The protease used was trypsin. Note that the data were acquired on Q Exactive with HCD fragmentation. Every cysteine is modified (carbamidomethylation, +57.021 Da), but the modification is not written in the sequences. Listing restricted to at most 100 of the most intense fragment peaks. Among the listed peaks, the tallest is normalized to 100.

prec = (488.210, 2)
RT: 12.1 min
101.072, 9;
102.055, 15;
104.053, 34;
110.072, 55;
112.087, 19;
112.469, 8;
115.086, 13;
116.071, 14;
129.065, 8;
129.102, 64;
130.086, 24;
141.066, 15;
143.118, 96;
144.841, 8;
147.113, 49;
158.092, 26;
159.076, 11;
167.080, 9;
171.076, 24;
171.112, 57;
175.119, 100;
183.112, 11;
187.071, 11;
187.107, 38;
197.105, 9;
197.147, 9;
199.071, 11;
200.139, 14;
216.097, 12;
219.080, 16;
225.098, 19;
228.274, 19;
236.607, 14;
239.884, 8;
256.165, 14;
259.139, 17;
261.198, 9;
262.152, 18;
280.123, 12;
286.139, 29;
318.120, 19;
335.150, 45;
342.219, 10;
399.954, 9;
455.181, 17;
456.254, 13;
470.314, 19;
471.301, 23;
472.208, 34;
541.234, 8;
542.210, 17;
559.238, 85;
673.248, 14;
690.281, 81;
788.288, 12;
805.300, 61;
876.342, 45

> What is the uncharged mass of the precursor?
(m/z − 1.00728) × 2 = 974.405 Da.

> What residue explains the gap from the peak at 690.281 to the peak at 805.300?
The spacing of 115.019 matches aspartate (D), whose residue mass is 115.027.

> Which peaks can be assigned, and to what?
y(1) (175.119) | a(2) (143.118) | y(4) (559.238) | y(5) (690.281) | y(6) (805.300) | b(2) (171.112) | Imm-H (110.072) | y(7) (876.342) | y(2) (335.150) | y(3) (472.208) | Imm-M (104.053) | b(3) (286.139) | y(1)-NH3 (158.092) | Imm-R-NH3 (112.087) | y(2)-NH3 (318.120) | internal SH (225.098) | y(3)-NH3 (455.181) | y(4)-NH3 (542.210) | internal MS (219.080) | y(5)-NH3 (673.248) | y(4)^2 (280.123) | internal AD (187.071) | internal AD-CO (159.076) | internal SH-CO (197.105) | y(4)-H2O (541.234)

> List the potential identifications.
1. VADMSHCR (prob. 99%)

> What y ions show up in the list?
y1, y2, y3, y4, y5, y6 and y7.

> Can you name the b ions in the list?
b2 and b3.

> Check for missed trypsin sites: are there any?
It has none.

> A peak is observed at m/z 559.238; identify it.
m/z 559.238 represents y(4), namely the last 4 residues (SHCR), charge 1+.